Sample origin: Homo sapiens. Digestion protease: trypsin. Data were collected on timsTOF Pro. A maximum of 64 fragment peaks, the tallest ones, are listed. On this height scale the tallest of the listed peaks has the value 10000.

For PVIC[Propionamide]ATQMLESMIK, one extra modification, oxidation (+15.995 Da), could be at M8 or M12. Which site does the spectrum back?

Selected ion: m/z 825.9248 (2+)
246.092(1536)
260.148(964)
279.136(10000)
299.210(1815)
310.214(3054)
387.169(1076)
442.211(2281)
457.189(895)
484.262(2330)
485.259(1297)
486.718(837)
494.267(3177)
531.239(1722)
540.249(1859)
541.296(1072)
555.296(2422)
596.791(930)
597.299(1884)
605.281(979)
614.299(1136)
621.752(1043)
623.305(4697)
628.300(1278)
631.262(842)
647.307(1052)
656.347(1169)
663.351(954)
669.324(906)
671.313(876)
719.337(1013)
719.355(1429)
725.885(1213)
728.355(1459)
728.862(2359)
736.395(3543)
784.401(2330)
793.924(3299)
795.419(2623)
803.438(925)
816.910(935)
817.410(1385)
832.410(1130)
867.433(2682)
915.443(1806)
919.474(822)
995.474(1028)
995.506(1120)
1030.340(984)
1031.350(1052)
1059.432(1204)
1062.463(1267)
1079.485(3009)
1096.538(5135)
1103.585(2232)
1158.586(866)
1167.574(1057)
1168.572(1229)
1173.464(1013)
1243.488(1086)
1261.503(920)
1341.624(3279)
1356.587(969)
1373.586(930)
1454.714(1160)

The location is M12: PVIC[Propionamide]ATQMLESM[Oxidation]IK. With the modification on M12 there is a fit to y4 at 494.267, y5 at 623.305 and y6 at 736.395; with it on M8 there is not.

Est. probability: 99%
Fragment matches: 1096.538 = y9, 623.305 = y5, 736.395 = y6, 793.924 = precursor-CH4SO^2+, 1341.624 = y11, 494.267 = y4, 310.214 = b3, 867.433 = y7, 555.296 = b5, 484.262 = b4, 784.401 = b7, 1103.585 = y10-CH4SO, 915.443 = b8, 246.092 = int C[Propionamide]A, 719.355 = y6-NH3, 817.410 = precursor-NH3^2+, 1168.572 = y10 iso1, 656.347 = b6, 1454.714 = y12, 1167.574 = y10, 995.474 = y8, 719.337 = y12-NH3^2+, 816.910 = precursor-H2O^2+, 803.438 = y7-CH4SO, 671.313 = y11^2+